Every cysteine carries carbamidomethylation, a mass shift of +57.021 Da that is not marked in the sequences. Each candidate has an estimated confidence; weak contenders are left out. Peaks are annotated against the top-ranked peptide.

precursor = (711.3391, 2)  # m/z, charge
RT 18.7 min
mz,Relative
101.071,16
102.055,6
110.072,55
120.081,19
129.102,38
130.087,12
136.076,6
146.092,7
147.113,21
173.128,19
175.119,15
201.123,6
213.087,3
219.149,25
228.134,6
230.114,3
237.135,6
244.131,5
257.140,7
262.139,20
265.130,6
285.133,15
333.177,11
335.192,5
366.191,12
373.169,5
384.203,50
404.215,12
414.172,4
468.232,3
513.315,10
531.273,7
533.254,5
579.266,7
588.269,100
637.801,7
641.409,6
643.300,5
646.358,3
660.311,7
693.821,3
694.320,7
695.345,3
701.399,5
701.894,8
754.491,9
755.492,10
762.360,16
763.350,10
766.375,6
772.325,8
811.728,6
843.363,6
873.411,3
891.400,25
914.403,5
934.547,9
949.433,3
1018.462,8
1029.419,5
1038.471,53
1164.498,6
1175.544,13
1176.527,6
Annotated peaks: [(147.113, "y1"), (262.139, "y2"), (333.177, "y3"), (404.215, "y4"), (533.254, "y5"), (762.360, "y7"), (891.400, "y8"), (1038.471, "y9"), (1175.544, "y10"), (588.269, "y10(2+)"), (637.801, "y11(2+)"), (384.203, "b3"), (531.273, "b4"), (660.311, "b5"), (1018.462, "b8"), (129.102, "y1-H2O"), (130.087, "y1-NH3"), (244.131, "y2-H2O"), (643.300, "y6-H2O"), (373.169, "y7-NH3(2+)"), (579.266, "y10-H2O(2+)"), (366.191, "b3-H2O"), (219.149, "a2"), (230.114, "int. TQ"), (237.135, "int. VH"), (257.140, "int. HF-CO"), (285.133, "int. HF"), (101.071, "Imm-Q"), (102.055, "Imm-E"), (110.072, "Imm-H"), (120.081, "Imm-F")]
Hits:
#1 FVHFETQEAADK | 0.99
Molecular formula: C64H92N16O21
Calculated mass: 1420.6623 Da
Cleavages seen: 10 of 11
From protein: Polyadenylate-binding protein 4 (PABPC4, Q13310)
Position in protein: 142-153
Residues the ladder does not order: T6-Q7

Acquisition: The sample was prepared from Homo sapiens. Sample details: run type: fraction series; strain: Hep3B; material: cells; health: hepatocellular carcinoma; method: Q Exactive, data-dependent LC-MS/MS; fraction: fraction 3. The data were collected using HCD fragmentation.